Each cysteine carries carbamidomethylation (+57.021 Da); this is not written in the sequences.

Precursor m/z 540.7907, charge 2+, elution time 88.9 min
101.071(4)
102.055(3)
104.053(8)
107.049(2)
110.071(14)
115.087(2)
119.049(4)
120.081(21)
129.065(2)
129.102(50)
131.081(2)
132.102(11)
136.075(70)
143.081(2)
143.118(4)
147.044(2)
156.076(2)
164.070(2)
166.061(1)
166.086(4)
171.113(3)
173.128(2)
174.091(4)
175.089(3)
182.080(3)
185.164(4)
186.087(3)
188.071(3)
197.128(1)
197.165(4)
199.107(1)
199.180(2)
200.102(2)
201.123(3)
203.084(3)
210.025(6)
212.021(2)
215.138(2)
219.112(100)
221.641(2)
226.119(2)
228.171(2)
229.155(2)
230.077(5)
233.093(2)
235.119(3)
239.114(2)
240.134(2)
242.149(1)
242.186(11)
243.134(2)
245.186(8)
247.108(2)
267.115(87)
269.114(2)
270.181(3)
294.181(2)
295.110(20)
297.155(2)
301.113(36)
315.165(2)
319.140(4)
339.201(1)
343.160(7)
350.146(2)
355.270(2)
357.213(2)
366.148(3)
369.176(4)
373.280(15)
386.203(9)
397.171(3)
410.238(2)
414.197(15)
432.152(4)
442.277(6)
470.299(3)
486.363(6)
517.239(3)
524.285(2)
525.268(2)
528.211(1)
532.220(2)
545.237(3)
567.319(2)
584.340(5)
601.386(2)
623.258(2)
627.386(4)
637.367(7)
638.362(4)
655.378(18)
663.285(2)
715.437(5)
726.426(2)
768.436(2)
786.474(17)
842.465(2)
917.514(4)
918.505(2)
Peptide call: YMANDLKLL - 99%
Elemental formula: C49H81N11O14S
Calculated mass: 1079.5685 Da
Mass error: -1.5 ppm
Explained intensity: 44%
Bonds covered: 8 of 8
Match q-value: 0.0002
Measured neutral mass: 1079.567 Da
Matched peaks: [(132.10, "y1"), (245.19, "y2"), (373.28, "y3"), (486.36, "y4"), (601.39, "y5"), (715.44, "y6"), (786.47, "y7"), (917.51, "y8"), (295.11, "b2"), (366.15, "b3"), (355.27, "y3-H2O"), (267.12, "a2"), (301.11, "AND internal"), (343.16, "NDL internal"), (357.21, "DLK internal"), (414.20, "ANDL internal"), (432.15, "MAND internal"), (470.30, "DLKL internal"), (104.05, "imm(M)"), (136.08, "imm(Y)")]

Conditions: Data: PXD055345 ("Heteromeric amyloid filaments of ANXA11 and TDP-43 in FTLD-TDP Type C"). The sample was obtained from Homo sapiens. The sample: material: prefrontal cortex, sarkosyl-insoluble filament extract; clinical group: FTLD-TDP type C; extract: sarkosyl-insoluble, chymotrypsin digest; fraction: 4. Protease used: chymotrypsin. Note that the data were acquired on Q Exactive Plus with HCD fragmentation.